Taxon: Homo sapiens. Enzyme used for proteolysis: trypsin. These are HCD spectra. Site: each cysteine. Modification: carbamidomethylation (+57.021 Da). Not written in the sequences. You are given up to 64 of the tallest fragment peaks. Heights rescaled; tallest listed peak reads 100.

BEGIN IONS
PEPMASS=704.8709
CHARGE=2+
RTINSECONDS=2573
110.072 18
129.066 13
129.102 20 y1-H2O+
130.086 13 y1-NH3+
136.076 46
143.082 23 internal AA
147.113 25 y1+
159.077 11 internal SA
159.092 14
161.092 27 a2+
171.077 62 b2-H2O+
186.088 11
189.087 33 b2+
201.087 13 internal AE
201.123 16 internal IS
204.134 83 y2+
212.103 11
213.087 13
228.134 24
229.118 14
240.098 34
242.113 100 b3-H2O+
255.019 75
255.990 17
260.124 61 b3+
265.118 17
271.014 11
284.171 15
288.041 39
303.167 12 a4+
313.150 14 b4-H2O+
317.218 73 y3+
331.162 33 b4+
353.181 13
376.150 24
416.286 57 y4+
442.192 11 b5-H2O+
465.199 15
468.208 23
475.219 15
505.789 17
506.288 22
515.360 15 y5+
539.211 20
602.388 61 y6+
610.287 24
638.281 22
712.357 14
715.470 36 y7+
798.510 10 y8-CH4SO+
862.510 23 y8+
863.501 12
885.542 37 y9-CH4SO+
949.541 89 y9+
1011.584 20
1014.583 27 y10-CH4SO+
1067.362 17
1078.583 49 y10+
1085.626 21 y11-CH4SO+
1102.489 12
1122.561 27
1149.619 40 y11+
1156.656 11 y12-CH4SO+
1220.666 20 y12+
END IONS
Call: TSAAESM[Oxidation]ISVVLGK - 99%
Modified residues: oxidation on M7
Matched intensity: 63%
Bonds covered: 12 of 13
Neutral mass: 1407.727 Da
Stretches of unproven order: T1-S2